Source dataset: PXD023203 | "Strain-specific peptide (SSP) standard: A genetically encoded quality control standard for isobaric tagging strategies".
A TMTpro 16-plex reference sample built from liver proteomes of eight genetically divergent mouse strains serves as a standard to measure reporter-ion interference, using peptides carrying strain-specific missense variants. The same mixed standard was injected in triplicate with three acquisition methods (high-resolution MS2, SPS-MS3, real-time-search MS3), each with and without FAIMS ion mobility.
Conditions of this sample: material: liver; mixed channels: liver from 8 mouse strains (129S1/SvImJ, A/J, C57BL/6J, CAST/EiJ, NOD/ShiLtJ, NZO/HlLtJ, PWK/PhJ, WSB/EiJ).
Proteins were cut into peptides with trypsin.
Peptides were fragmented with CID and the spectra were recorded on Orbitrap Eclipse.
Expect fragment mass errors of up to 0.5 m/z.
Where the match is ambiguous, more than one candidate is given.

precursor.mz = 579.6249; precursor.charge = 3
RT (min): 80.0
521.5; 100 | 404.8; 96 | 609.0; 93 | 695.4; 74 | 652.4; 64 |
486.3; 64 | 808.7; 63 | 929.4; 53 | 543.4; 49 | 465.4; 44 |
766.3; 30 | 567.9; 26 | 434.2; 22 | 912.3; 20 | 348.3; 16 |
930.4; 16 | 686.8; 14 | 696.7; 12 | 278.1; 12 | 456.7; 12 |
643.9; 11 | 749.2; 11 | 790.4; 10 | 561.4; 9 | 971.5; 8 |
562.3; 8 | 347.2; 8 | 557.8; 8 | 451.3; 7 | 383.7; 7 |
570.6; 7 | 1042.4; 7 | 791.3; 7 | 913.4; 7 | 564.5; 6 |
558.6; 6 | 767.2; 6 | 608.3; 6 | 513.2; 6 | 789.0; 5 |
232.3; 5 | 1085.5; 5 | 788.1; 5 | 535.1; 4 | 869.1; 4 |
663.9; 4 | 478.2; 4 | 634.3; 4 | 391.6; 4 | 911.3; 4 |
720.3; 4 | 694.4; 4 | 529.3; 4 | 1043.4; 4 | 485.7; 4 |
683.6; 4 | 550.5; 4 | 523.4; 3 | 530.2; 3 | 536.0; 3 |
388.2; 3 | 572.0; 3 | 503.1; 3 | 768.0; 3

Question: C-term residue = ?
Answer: Arginine, written R.

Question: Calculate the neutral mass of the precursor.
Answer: Computed: 1735.853 Da. Method: (m/z − 1.00728) × 3.

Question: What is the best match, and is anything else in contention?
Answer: [+304.2071]-YNIIYNMSSDGR (confidence 0.99)

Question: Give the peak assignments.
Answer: y2+ at 232.3 | y3+ at 347.2 | y4+ at 434.2 | y7+ at 766.3 | y7++ at 383.7 | y8+ at 929.4 | y8++ at 465.4 | y9+ at 1042.4 | b3+ at 695.4 | b3++ at 348.3 | b4+ at 808.7 | b4++ at 404.8 | b5+ at 971.5 | b5++ at 486.3 | b6+ at 1085.5 | b6++ at 543.4 | b7++ at 609.0 | y8-NH3+ at 912.3 | b4-H2O+ at 790.4 | b9-H2O++ at 686.8 | y9++ or y5+ at 521.5 | b8++ or y6+ at 652.4 | y7+ isotope at 767.2 | y8-NH3+ isotope at 913.4 | y8+ isotope at 930.4 | y9+ isotope at 1043.4